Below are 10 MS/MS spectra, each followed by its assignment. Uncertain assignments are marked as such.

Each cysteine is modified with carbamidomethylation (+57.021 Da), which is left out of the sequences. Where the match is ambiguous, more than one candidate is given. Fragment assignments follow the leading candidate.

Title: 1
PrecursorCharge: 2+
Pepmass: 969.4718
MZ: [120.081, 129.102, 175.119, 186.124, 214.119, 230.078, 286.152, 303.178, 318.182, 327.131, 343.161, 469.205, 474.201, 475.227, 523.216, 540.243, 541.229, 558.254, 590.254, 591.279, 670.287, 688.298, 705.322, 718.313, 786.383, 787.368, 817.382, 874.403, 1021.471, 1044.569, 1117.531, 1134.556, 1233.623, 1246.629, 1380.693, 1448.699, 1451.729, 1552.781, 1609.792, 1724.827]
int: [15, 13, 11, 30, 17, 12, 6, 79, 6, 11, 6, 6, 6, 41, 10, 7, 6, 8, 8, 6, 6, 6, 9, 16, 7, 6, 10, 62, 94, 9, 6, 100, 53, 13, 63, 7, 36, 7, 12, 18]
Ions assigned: none made
What it could be: no reliable match

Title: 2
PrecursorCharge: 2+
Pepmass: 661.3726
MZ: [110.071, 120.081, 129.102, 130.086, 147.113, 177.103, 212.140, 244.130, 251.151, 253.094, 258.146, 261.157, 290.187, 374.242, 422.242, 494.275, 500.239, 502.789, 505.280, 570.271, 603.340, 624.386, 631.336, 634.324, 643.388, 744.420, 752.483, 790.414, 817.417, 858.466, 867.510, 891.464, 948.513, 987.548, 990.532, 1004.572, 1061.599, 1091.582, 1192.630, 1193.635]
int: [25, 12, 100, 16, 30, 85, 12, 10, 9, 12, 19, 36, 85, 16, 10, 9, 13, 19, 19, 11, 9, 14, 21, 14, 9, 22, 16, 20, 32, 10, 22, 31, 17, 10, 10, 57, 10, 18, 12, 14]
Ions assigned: none made
What it could be: no reliable match

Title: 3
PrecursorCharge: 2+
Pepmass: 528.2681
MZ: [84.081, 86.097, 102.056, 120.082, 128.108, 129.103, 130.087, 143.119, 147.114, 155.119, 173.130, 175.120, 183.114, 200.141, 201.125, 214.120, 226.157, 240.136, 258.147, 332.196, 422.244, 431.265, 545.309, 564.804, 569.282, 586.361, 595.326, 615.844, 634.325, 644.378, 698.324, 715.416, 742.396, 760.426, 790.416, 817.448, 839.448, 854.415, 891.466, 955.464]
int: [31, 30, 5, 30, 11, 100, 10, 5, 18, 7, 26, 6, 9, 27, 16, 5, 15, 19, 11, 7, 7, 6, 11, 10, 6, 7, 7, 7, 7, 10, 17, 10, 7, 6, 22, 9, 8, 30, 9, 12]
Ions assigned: 147.114 [y1] | 422.244 [y3] | 569.282 [y4] | 698.324 [y5] | 854.415 [y7] | 955.464 [y8] | 201.125 [b2] | 258.147 [b3] | 129.103 [y1-H2O] | 130.087 [y1-NH3] | 634.325 [y5-CH4SO] | 790.416 [y7-CH4SO] | 891.466 [y8-CH4SO] | 183.114 [b2-H2O] | 240.136 [b3-H2O] | 173.130 [a2] | 84.081 [immonium K-NH3] | 102.056 [immonium E] | 120.082 [immonium F]
What it could be:
* VTGVEM(ox)FQK with an M+1 precursor	0.99
Matched intensity: 65% | Stretches of unproven order: F7-Q8

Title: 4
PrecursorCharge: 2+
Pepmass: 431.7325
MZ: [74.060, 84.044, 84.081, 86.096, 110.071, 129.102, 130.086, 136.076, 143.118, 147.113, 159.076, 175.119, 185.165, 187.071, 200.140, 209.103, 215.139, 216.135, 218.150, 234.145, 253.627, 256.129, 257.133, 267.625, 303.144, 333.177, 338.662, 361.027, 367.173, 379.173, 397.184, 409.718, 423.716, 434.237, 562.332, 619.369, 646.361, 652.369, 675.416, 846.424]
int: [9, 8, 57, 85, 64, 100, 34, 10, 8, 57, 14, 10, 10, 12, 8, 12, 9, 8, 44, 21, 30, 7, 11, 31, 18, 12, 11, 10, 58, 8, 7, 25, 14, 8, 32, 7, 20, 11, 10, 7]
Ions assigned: none made
What it could be: none found

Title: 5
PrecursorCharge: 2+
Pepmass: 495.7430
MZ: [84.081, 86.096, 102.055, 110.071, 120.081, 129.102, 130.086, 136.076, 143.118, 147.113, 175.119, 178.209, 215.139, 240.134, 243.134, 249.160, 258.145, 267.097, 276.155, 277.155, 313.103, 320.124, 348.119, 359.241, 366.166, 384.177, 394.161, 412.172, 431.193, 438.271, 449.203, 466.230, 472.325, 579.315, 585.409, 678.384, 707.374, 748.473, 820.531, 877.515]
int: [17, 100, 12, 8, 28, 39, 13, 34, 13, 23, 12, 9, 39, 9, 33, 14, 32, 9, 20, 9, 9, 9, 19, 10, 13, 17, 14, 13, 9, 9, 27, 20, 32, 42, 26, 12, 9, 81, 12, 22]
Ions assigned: none made
What it could be: no reliable match

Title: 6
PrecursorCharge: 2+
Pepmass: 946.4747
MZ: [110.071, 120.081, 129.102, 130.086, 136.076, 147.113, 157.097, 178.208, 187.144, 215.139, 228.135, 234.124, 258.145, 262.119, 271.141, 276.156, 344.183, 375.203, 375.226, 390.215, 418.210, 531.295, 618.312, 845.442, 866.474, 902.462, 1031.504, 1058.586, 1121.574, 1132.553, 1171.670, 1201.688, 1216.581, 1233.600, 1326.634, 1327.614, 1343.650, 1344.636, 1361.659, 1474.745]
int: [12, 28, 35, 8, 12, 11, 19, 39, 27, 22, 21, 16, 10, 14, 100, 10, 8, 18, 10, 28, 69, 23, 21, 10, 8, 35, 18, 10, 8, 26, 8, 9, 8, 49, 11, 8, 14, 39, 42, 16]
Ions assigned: 147.113 [y1] | 276.156 [y2] | 375.226 [y3] | 618.312 [y5] | 845.442 [y7] | 902.462 [y8] | 1031.504 [y9] | 1132.553 [y10] | 1233.600 [y11] | 1361.659 [y12] | 1474.745 [y13] | 129.102 [y1-H2O] | 130.086 [y1-NH3] | 258.145 [y2-H2O] | 1216.581 [y11-NH3] | 1343.650 [y12-H2O] | 1344.636 [y12-NH3] | 228.135 [int NL] | 120.081 [immonium F]
What it could be:
* (ac)-IN(deam)FIQTTEGNLNEVEK	0.90
Precursor mass error: +7.3 ppm | Matched intensity: 47% | Stretches of unproven order: I1-F3, N10-L11, N12-E13

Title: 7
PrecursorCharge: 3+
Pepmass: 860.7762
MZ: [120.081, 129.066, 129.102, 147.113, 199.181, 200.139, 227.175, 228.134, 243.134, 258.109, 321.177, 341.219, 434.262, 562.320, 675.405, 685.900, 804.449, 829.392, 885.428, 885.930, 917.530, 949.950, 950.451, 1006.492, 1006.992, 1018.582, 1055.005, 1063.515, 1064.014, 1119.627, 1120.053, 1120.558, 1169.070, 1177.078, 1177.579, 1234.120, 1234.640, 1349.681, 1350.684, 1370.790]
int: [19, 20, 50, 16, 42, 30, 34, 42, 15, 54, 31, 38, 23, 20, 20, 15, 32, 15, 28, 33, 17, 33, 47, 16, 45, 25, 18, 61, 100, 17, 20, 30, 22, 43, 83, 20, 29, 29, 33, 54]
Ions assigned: none made
What it could be: no reliable match

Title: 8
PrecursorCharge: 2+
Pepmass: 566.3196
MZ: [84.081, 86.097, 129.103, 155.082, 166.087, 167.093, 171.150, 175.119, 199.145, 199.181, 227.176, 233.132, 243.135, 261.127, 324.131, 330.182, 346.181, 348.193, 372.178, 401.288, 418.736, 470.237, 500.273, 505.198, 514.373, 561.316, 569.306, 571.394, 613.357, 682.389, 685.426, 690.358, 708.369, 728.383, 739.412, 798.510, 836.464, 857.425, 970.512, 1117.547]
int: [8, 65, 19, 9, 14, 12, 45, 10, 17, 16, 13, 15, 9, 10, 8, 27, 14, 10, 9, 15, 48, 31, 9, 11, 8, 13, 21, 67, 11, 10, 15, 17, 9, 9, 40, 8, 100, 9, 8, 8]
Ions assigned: 175.119 [y1] | 401.288 [y3] | 514.373 [y4] | 261.127 [b2] | 505.198 [b4] | 233.132 [a2] | 86.097 [immonium L/I]
What it could be:
* IM(ox)EDILIIR	0.90
Precursor mass error: -10.8 ppm | Matched intensity: 17% | Stretches of unproven order: I1-M2, E3-D4

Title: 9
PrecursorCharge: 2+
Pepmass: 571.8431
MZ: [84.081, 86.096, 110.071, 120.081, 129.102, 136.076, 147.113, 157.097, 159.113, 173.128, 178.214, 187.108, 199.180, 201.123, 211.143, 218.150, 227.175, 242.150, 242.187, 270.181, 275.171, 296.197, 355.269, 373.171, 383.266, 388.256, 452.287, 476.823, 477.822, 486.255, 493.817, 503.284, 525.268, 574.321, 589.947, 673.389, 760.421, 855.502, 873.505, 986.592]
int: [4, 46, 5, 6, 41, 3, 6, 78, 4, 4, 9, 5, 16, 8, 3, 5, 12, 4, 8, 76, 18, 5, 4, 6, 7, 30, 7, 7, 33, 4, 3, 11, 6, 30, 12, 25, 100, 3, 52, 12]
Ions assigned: 147.113 [y1] | 218.150 [y2] | 275.171 [y3] | 388.256 [y4] | 503.284 [y5] | 574.321 [y6] | 673.389 [y7] | 760.421 [y8] | 873.505 [y9] | 986.592 [y10] | 129.102 [y1-H2O] | 201.123 [y2-NH3] | 486.255 [y5-NH3] | 855.502 [y9-H2O] | 159.113 [int SV-CO] | 187.108 [int SV] | 199.180 [int LI-CO] | 227.175 [int LI] | 242.150 [int LGA] | 373.171 [int SVAD] | 84.081 [immonium K-NH3] | 86.096 [immonium L/I]
What it could be:
* (ac)-LLISVADLGAK with an M+1 precursor	0.90
Matched intensity: 62% | Stretches of unproven order: none

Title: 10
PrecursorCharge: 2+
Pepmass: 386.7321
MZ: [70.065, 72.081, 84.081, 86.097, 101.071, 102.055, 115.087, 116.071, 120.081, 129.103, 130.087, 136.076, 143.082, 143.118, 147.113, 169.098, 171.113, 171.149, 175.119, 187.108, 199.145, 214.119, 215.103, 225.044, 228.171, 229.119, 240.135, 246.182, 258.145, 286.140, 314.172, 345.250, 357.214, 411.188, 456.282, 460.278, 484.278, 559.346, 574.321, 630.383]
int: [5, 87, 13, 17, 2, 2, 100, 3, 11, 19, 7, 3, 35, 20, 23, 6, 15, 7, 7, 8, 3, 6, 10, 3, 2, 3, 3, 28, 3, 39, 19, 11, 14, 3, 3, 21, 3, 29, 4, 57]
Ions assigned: 147.113 [y1] | 246.182 [y2] | 345.250 [y3] | 460.278 [y4] | 559.346 [y5] | 630.383 [y6] | 129.103 [y1-H2O] | 130.087 [y1-NH3] | 228.171 [y2-H2O] | 143.118 [int AV-CO] | 171.113 [int AV] | 171.149 [int VV-CO] | 187.108 [int VD-CO] | 199.145 [int VV] | 215.103 [int VD] | 286.140 [int AVD] | 314.172 [int VDV] | 72.081 [immonium V] | 84.081 [immonium K-NH3]
What it could be:
* (ac)-VAVDVVK with an M+1 precursor	0.90
Matched intensity: 64% | Stretches of unproven order: none

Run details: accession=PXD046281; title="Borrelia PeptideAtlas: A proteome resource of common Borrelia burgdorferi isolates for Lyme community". The sample was prepared from Borreliella burgdorferi. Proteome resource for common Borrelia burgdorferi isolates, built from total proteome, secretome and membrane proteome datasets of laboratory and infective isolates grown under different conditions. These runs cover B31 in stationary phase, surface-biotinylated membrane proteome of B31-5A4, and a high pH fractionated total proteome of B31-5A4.